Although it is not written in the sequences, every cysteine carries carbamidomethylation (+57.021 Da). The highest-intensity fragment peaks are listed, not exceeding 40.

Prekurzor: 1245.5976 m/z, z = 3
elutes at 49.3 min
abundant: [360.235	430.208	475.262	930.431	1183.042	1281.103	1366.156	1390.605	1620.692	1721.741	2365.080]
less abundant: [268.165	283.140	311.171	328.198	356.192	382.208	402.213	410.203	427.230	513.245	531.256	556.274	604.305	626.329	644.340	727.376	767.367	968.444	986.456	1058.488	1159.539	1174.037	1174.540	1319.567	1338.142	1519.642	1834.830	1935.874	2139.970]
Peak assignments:
ion	m/z
y3	360.235
y4	475.262
y5	604.305
y6	767.367
y7	930.431
y8	1058.488
y9	1159.539
y10	1319.567
y11	1390.605
y12	1519.642
y13	1620.692
y14	1721.741
y15	1834.830
y16	1935.874
y16(2+)	968.444
y18	2139.970
y20	2365.080
y20(2+)	1183.042
y22(2+)	1281.103
y24(2+)	1366.156
b4	356.192
b5	427.230
b6	556.274
y20-H2O(2+)	1174.037
b5-NH3	410.203
b10-H2O	986.456
a4	328.198
int GLP	268.165
int PQG	283.140
int VPQG	382.208
int PQGF	430.208
int PQGFT	531.256
int PVPQGF	626.329
int PQGFTI	644.340
y20-H2O(2+) M+1	1174.540
Top hit: GANLAEM[Oxidation]TSIGLPVPQGFTITTEACTQYYEDGRK
Estimated probability: 99%
Mods: oxidation on M7
Calculated mass: 3733.7604 Da
Precursor mass error: +2.8 ppm
Share of listed intensity explained: 93%
Precursor neutral mass: 3733.771 Da
Residues the ladder does not order: G1-L4, M7-I10, G11-L12, P13-V14, P15-Q16, G17-F18, G32-K34

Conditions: Sample origin: Roseburia intestinalis L1-82. Recorded for this sample: strain: L1-82; genome: PRJNA30005; medium: YCFA with 0.5% glucose; time: mid-exponential phase. Digestion enzyme: trypsin. For these measurements the instrument was Q Exactive and fragmentation was done by HCD.